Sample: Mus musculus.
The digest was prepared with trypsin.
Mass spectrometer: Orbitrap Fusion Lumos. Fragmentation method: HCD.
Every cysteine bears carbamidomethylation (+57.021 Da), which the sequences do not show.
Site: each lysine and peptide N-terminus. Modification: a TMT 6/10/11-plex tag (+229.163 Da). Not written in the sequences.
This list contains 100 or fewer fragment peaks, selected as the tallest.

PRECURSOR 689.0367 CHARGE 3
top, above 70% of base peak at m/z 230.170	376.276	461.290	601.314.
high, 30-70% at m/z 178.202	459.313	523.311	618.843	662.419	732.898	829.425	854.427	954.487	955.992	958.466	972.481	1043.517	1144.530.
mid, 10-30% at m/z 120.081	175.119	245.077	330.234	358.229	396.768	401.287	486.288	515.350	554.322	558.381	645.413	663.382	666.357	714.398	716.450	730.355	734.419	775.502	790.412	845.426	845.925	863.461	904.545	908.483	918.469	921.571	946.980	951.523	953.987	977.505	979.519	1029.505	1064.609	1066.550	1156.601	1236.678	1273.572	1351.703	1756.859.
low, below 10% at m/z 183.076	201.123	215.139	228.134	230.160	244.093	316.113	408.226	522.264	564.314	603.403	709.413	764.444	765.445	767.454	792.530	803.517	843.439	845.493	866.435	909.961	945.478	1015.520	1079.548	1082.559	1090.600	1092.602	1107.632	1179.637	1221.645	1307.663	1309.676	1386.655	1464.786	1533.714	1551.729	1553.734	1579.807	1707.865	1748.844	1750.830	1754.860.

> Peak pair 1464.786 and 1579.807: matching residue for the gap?
A residue mass of 115.027, that of aspartate (D), matches the observed gap of 115.021.

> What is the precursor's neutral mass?
With 1.00728 as the proton mass, (m/z − 1.00728) × 3 = 2064.088 Da.

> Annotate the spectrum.
120.081 is immonium F; 230.170 is intact tag; 244.093 is int(QD); 245.077 is int(DE); 316.113 is int(DEA); 330.234 is a_1; 358.229 is b_1; 376.276 is y_1; 396.768 is y_4++; 461.290 is y_5++; 486.288 is b_2; 515.350 is y_2-NH3; 554.322 is y_7++; 601.314 is b_3; 618.843 is y_8++; 662.419 is y_3-NH3; 714.398 is b_4; 732.898 is y_10++; 775.502 is y_4-NH3; 790.412 is y_11++; 792.530 is y_4; 829.425 is b_5; 845.925 is y_12-NH3++; 904.545 is y_5-NH3; 921.571 is y_5; 958.466 is b_6; 1029.505 is b_7; 1090.600 is y_7-NH3; 1107.632 is y_7; 1144.530 is b_8; 1236.678 is y_8; 1273.572 is b_9; 1351.703 is y_9; 1386.655 is b_10; 1464.786 is y_10; 1533.714 is b_11; 1579.807 is y_11; 1707.865 is y_12

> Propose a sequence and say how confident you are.
#1 QQDLDEADELFRK, probability 0.99